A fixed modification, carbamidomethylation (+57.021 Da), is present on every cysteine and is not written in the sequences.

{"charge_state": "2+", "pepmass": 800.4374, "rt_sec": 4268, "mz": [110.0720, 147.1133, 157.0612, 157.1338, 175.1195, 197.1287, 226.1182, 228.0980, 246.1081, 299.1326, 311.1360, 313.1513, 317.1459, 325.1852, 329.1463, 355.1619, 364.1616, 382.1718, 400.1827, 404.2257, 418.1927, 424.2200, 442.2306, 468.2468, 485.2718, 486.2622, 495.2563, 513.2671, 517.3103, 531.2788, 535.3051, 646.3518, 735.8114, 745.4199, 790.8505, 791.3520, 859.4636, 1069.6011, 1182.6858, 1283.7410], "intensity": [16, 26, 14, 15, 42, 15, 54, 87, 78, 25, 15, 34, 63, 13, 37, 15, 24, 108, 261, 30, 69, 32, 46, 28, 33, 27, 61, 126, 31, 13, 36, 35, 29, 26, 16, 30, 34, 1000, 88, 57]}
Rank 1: SSAATIPLNVEIQTR, very high
Mods: none | Molecular formula: C68H118N20O24 | Mass error: -1.6 ppm | Cleavages seen: 10 of 14 | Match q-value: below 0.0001 | Source protein: Sodium:dicarboxylate symporter (Pden_4249, A1B9W9) | Position in protein: 307-321
Fragment assignments:
157.0612	b2-H2O+
175.1195	y1+
228.0980	b3-H2O+
246.1081	b3+
299.1326	b4-H2O+
317.1459	b4+
325.1852	internal-PLN
400.1827	b5-H2O+
404.2257	y3+
418.1927	b5+
513.2671	b6-H2O+
517.3103	y4+
531.2788	b6+
535.3051	y9++
646.3518	y5+
745.4199	y6+
859.4636	y7+
1069.6011	y9+
1182.6858	y10+
1283.7410	y11+

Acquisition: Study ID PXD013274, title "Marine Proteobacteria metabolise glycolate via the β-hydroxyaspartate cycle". The material is from Paracoccus denitrificans PD1222. Mid-exponential cells in minimal medium with succinate or glycolate; SDS lysis with heat and sonication, TCEP reduction, iodoacetamide alkylation, SP3 cleanup, trypsin digestion, C18 desalting; LC-MS/MS on Q Exactive. Conditions of this sample: strain: PD1222; material: cells; time: mid-exponential phase; extract: SDS lysate, tryptic peptides (SP3). The enzyme used for digestion was trypsin. The spectra were recorded on Q Exactive.